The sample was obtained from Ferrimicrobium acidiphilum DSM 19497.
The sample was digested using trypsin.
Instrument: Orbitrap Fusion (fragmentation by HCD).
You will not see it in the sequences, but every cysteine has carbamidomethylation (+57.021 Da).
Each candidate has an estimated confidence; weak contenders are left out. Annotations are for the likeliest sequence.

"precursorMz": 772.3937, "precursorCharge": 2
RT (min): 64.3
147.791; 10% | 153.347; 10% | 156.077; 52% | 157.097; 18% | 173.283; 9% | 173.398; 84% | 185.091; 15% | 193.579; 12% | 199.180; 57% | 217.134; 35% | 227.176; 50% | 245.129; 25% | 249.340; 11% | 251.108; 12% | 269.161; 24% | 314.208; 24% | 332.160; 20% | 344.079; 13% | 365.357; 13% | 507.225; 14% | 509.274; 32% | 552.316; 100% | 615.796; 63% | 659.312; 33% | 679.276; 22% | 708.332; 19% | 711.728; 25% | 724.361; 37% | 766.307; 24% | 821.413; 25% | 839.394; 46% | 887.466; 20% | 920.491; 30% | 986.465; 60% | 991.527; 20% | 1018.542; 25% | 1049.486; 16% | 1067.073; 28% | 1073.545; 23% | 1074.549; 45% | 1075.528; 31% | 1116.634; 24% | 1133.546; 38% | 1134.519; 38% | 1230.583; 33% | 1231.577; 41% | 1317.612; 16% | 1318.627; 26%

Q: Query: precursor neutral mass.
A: The m/z less the proton mass (1.00728), all multiplied by 2, is 1542.773 Da.

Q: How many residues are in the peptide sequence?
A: It contains 14 residues.

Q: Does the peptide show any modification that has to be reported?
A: Modifications to report: none.

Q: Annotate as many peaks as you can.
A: 156.077: y1; 269.161: y2; 552.316: y5; 724.361: y7; 839.394: y8; 986.465: y9; 1230.583: y11; 615.796: y11^2; 1317.612: y12; 659.312: y12^2; 227.176: b2; 314.208: b3; 199.180: a2; 157.097: int SP-CO; 185.091: int SP; 217.134: int PF-CO; 245.129: int PF; 332.160: int SPF; 507.225: int PFFD; 679.276: int PFFDGD; 1231.577: y11 iso1

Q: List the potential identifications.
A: LLSPFFDGDPSVIH
Probability: 99%
Other candidates: none found